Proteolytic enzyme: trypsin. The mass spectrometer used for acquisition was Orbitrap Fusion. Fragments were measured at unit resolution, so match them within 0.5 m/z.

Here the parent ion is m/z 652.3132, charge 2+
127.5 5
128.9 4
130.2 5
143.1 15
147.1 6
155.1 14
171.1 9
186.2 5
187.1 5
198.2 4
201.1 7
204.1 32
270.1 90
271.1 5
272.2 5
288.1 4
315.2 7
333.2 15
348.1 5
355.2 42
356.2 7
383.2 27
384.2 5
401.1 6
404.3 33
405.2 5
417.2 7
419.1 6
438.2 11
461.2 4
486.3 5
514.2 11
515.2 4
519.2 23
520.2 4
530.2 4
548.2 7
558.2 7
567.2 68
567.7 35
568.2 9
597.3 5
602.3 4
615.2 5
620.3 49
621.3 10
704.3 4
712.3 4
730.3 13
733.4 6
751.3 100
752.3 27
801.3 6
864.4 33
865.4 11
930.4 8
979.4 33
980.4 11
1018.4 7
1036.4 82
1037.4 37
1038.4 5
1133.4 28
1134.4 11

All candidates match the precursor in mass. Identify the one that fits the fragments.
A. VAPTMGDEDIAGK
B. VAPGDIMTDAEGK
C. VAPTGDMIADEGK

Chosen: B (VAPGDIMTDAEGK). Series b and y, matched ions: 9 for A, 14 for B and 9 for C.

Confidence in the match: 99%
Explained peaks:
ion	m/z
a2	143.1
y1	147.1
b2	171.1
y2-H2O	186.2
y2-NH3	187.1
y2	204.1
y3-H2O	315.2
y3	333.2
y4	404.3
y4 iso1	405.2
y5	519.2
y5 iso1	520.2
y11²⁺	567.2
y6-H2O	602.3
y6	620.3
y6 iso1	621.3
y7-H2O	733.4
y7	751.3
y7 iso1	752.3
y8	864.4
y8 iso1	865.4
y9	979.4
y9 iso1	980.4
y10-H2O	1018.4
y10	1036.4
y10 iso1	1037.4
y11	1133.4
y11 iso1	1134.4